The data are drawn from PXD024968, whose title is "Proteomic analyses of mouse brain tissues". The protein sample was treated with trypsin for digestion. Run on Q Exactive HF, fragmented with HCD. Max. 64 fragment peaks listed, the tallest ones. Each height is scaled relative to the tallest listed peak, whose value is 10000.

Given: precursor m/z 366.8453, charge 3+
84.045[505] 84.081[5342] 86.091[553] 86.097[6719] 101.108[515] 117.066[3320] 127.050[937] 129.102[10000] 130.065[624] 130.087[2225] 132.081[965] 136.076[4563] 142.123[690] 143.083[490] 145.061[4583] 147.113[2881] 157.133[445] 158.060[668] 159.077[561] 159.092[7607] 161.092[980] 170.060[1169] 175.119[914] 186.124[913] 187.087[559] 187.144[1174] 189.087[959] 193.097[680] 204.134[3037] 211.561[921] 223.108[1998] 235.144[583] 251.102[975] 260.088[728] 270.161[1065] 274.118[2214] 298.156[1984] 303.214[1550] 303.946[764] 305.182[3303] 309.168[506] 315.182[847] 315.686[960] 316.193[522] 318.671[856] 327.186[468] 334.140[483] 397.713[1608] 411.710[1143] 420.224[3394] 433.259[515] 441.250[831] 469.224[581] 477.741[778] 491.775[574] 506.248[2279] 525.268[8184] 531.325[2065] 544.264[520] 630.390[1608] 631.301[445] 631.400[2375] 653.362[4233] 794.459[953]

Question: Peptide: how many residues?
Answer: The peptide has 10 residues.

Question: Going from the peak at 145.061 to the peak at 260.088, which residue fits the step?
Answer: Delta = 115.027; match: aspartate (D) (residue mass 115.027).

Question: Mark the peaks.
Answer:
y1 +K 147.113
y2 +G 204.134
y3 +T 305.182
y5 +GY 525.268
y6 +K 653.362
y6++ 327.186
y7++ +W 420.224
y8++ +D 477.741
y9++ +G 506.248
b2 +SG 145.061
b3 +D 260.088
y1-H2O 129.102
y1-NH3 130.087
y2-H2O 186.124
y6-NH3++ 318.671
y7-NH3++ 411.710
y8-NH3++ 469.224
b2-H2O 127.050
a2 117.066
int(TG) 159.077
int(WK) 315.182
Imm-K-NH3 84.081
Imm-K 101.108
Imm-Y 136.076
Imm-W 159.092

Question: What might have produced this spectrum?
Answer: SGDWKGYTGK
Certainty: very high